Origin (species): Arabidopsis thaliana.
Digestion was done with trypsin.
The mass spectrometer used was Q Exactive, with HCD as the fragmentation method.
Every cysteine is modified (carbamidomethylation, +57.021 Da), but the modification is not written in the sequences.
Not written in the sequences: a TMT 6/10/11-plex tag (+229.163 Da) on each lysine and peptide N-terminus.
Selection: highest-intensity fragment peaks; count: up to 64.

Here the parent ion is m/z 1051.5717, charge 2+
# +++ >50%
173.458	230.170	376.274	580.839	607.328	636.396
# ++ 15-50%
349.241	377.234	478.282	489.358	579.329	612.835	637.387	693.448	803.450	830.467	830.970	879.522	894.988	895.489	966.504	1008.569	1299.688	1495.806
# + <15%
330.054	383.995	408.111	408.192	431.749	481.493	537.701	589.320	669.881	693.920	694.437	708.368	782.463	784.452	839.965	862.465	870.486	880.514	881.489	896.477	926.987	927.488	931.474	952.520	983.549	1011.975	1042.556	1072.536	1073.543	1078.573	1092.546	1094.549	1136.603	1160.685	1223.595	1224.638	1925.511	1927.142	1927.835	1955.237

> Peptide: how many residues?
Peptide length = 13 residues.

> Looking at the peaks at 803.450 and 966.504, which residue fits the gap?
Difference 163.054, in line with tyrosine (Y) (residue mass 163.063).

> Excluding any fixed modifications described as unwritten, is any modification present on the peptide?
No modification to report.

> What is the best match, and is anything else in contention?
FTEPVYQEWGFLK (almost certain)

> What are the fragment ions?
230.170 = whole tag, 376.274 = y1, 607.328 = b3, 693.448 = y4, 489.358 = y2, 879.522 = y5, 1299.688 = y8, 1495.806 = y10, 803.450 = b5, 478.282 = b2, 579.329 = a3, 966.504 = b6, 1008.569 = y6, 377.234 = b1, 349.241 = a1, 1042.556 = p-H2O++, 1223.595 = b8, 589.320 = b3-H2O

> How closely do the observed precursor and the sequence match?
Theory gives m/z 1051.5718; the error is then -0.1 ppm.

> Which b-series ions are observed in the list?
b1, b2, b3, b5, b6 and b8.

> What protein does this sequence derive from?
Lysophospholipid acyltransferase 2 (LPCAT2, Q9CAN8), residues 237 to 249 (other genes whose proteins hold it: 2).